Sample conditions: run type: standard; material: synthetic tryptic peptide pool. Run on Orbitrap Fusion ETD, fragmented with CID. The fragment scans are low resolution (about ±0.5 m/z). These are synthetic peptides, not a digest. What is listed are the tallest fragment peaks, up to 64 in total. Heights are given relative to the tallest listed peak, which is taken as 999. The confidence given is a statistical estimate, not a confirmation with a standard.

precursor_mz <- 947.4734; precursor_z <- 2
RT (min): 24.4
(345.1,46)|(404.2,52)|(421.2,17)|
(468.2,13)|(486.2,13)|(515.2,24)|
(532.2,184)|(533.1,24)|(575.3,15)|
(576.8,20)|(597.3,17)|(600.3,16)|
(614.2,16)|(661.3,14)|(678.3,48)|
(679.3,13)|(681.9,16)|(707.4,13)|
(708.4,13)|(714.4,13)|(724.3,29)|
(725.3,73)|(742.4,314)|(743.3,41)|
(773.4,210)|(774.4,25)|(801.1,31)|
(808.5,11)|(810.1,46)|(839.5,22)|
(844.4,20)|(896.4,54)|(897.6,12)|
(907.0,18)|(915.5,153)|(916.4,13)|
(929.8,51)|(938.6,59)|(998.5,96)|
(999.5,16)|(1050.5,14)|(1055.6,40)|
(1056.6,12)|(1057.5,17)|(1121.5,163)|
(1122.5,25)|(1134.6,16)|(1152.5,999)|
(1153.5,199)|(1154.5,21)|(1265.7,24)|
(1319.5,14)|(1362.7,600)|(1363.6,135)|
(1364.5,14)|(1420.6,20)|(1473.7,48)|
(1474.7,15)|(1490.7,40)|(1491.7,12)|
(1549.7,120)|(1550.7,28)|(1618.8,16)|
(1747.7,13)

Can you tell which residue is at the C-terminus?
K, lysine.

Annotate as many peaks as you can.
y3 = 345.1, b3 = 404.2, b4-NH3 = 515.2, b4 = 532.2, b4 isotope = 533.1, y5 = 575.3, y12++ = 576.8, b6-H2O = 724.3, b6-NH3 = 725.3, b6 = 742.4, b6 isotope = 743.3, y7 = 773.4, y7 isotope = 774.4, y16-H2O++ = 801.1, y16++ = 810.1, b7 = 839.5, y8 = 844.4, b8 = 896.4, precursor-H2O++ = 938.6, y10 = 998.5, y10 isotope = 999.5, b10 = 1050.5, y11 = 1055.6, y11 isotope = 1056.6, b11 = 1121.5, b11 isotope = 1122.5, y12 = 1152.5, y12 isotope = 1153.5, y13 = 1265.7, y14 = 1362.7, y14 isotope = 1363.6, b14 = 1420.6, y15-NH3 = 1473.7, y15-NH3 isotope = 1474.7, y15 = 1490.7, y15 isotope = 1491.7, b15 = 1549.7, b15 isotope = 1550.7

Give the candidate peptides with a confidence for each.
* M[Oxidation]QQQPLPGPGAPTTEPTK (confidence 0.99)

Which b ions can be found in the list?
b3, b4, b6, b7, b8, b10, b11, b14 and b15.

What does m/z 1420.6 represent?
m/z 1420.6, ion b14, the first 14 residues (MQQQPLPGPGAPTT), charge 1+.

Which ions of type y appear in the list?
y3, y5, y7, y8, y10, y11, y12, y13, y14, y15 and y16.

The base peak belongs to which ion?
m/z: 1152.5 | Ion: y12 | Description: the last 12 residues (PGPGAPTTEPTK), charge 1+